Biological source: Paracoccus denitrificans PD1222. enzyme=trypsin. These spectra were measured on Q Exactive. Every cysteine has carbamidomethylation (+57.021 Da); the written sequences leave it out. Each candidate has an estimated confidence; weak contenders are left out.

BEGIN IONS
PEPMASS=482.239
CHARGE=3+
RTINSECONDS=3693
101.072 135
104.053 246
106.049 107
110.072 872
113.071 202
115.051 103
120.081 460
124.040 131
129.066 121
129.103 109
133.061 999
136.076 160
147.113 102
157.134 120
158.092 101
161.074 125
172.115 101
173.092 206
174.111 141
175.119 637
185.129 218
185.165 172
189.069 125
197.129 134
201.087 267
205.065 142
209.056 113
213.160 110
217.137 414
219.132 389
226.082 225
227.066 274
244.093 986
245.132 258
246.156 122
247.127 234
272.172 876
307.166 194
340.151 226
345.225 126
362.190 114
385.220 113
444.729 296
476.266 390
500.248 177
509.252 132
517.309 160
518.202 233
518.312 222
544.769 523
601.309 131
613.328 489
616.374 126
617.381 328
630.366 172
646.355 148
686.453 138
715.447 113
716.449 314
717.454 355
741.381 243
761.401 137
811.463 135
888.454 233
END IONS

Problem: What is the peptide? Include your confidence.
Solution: DQIAEFQHMVAR
Match confidence: 99%

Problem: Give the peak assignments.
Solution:
| m/z | ion |
|---|---|
| 101.072 | imm Q |
| 104.053 | imm M |
| 110.072 | imm H |
| 120.081 | imm F |
| 157.134 | int. IA-CO |
| 158.092 | y(1)-NH3 |
| 173.092 | int. AE-CO |
| 175.119 | y(1) |
| 185.129 | int. IA |
| 201.087 | int. AE |
| 226.082 | b(2)-H2O |
| 227.066 | b(2)-NH3 |
| 244.093 | b(2) |
| 246.156 | y(2) |
| 307.166 | y(5)^2 |
| 340.151 | b(3)-NH3 |
| 345.225 | y(3) |
| 444.729 | y(7)^2 |
| 476.266 | y(4) |
| 500.248 | y(8)-H2O^2 |
| 509.252 | y(8)^2 |
| 544.769 | y(9)^2 |
| 601.309 | y(10)^2 |
| 613.328 | y(5) |
| 741.381 | y(6) |
| 888.454 | y(7) |

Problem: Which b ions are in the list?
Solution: b2.

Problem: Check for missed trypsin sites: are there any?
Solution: No, none.